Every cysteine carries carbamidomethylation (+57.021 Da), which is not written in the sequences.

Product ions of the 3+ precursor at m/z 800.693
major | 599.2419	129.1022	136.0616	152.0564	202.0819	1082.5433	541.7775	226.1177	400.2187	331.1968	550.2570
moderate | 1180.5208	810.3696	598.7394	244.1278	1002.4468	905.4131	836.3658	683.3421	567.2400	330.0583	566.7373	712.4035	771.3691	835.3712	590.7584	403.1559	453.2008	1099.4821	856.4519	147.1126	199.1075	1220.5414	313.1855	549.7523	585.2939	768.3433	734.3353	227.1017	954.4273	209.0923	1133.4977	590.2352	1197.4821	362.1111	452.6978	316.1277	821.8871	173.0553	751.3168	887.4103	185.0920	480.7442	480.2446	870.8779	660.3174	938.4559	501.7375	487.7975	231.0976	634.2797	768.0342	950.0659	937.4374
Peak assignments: 147.11 (y1 +K), 331.20 (y3 +PS), 810.37 (y7), 954.43 (y9 +GS), 1180.52 (y11 +PE), 590.76 (y11 2+), 634.28 (y12 2+ +S), 870.88 (y17 2+), 244.13 (b2 +DK), 660.32 (b6), 905.41 (b9 +TSG), 501.74 (b10 2+ +P), 1133.50 (b11 +M), 1220.54 (b12 +S), 129.10 (y1-H2O), 313.19 (y3-H2O), 400.22 (y4-H3PO4), 712.40 (y7-H3PO4), 856.45 (y9-H3PO4), 1082.54 (y11-H3PO4), 541.78 (y11-H3PO4 2+), 585.29 (y12-H3PO4 2+), 771.37 (y16-H3PO4 2+), 821.89 (y17-H3PO4 2+), 226.12 (b2-H2O), 227.10 (b2-NH3), 887.41 (b9-H2O), 835.37 (b17-H2O 2+), 768.03 (precursor-H3PO4 3+)
ID: DKTESVTSGPMSPEGSPSKS(+79.97)PSK
Est. probability: 95%
Modified residues: phosphorylation on S20
Formula: C95H159N26O42PS
Monoisotopic mass: 2399.0564 Da
Bond coverage: 10 of 22
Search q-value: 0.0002
Protein match: Beta-adducin (ADD2, P35612)
Organism: Homo sapiens
Neutral mass: 2399.057 Da

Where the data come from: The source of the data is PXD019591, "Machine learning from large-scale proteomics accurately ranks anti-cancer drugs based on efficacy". Source organism: Homo sapiens. Sample conditions: material: cancer cell line. Peptides were generated by digestion with trypsin. Tandem mass spectra were obtained on Q Exactive Plus by means of HCD fragmentation.